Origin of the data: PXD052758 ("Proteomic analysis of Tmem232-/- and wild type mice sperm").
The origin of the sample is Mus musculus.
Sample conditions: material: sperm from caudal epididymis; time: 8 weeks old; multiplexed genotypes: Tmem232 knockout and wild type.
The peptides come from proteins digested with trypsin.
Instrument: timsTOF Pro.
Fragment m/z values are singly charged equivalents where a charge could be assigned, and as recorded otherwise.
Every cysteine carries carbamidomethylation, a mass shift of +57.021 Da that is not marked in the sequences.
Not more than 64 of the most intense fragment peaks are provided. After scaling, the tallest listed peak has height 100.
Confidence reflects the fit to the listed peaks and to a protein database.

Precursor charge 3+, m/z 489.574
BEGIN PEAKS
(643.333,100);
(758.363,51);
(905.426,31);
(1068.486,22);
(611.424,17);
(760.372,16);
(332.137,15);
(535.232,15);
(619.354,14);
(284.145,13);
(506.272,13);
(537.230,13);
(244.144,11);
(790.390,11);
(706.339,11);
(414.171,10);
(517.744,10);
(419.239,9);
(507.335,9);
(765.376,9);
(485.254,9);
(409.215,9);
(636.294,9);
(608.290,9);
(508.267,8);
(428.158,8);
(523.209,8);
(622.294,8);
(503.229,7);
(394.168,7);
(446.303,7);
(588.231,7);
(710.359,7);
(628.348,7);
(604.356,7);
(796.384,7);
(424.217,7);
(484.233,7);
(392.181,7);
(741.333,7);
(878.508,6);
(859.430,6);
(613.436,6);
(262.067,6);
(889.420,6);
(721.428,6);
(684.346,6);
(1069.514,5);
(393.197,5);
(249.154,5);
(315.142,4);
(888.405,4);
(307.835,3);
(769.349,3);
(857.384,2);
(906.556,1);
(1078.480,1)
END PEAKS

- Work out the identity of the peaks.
  m/z 643.333: y5
m/z 758.363: y6
m/z 905.426: y7
m/z 1068.486: y8
m/z 506.272: y4
m/z 244.144: y2-H2O
m/z 392.181: internal-DLY
m/z 741.333: y6-NH3
m/z 393.197: y3
m/z 888.405: y7-NH3

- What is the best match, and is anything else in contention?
  1. AVDLYFDHLMSR, 99%